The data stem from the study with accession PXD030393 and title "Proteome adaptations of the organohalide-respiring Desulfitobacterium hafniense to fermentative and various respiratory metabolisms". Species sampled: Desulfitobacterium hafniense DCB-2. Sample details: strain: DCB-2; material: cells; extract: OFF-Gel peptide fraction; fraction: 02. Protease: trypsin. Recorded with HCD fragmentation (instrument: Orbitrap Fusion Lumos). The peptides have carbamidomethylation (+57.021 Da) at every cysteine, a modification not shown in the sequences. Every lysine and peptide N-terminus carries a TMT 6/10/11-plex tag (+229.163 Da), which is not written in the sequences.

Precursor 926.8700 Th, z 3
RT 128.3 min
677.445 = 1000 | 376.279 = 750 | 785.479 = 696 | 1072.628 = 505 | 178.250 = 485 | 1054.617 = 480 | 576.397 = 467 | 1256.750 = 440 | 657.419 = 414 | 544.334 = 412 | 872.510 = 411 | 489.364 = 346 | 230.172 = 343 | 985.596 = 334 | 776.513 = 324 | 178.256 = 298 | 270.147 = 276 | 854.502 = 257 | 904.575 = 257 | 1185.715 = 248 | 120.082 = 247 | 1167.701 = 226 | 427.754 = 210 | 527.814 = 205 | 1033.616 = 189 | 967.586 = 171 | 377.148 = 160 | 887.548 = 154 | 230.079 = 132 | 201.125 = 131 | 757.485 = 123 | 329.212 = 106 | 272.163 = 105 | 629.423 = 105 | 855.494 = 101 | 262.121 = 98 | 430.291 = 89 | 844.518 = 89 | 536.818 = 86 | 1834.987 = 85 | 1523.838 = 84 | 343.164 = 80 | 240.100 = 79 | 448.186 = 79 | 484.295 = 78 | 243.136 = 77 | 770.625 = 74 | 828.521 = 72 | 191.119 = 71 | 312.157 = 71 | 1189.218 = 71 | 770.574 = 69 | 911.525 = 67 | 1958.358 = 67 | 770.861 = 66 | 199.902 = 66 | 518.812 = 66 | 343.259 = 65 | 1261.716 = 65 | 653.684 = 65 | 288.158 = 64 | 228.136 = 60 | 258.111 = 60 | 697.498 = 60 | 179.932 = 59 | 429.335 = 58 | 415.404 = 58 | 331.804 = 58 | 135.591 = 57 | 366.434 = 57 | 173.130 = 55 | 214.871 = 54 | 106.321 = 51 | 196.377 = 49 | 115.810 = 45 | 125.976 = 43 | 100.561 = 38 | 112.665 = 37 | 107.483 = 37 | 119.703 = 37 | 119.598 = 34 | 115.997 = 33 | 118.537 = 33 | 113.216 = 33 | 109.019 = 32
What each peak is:
y1 376.28
y2 489.36
y3 576.40
y4 677.45
y5 776.51
y6 904.58
y7 1033.62
b1 343.26
b2 430.29
b3 544.33
b4 657.42
b5 785.48
b6 872.51
b7 985.60
b8 1072.63
b9 1185.72
b10 1256.75
y6-17 887.55
b6-18 854.50
b7-18 967.59
b8-18 1054.62
b9-18 1167.70
a4 629.42
a5 757.49
a6 844.52
int. SL-28 173.13
int. SL 201.13
int. NL 228.14
int. ND 230.08
int. EQ-18 240.10
int. LE 243.14
int. EQ 258.11
int. FN 262.12
int. SLS-18 270.15
int. SLA 272.16
int. SLS 288.16
int. NDL 343.16
int. FND 377.15
int. AFND 448.19
imm F 120.08
whole tag 230.17
Matches:
- LSNLQSLSLAFNDLEQVTSLK - 99%
Modifications: only the fixed ones | Theoretical neutral mass: 2777.5581 Da | Precursor error: +10.8 ppm | Intensity explained: 75% | Bond coverage: 17 of 20 | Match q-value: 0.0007 | Species: Desulfitobacterium hafniense | Precursor neutral mass: 2777.588 Da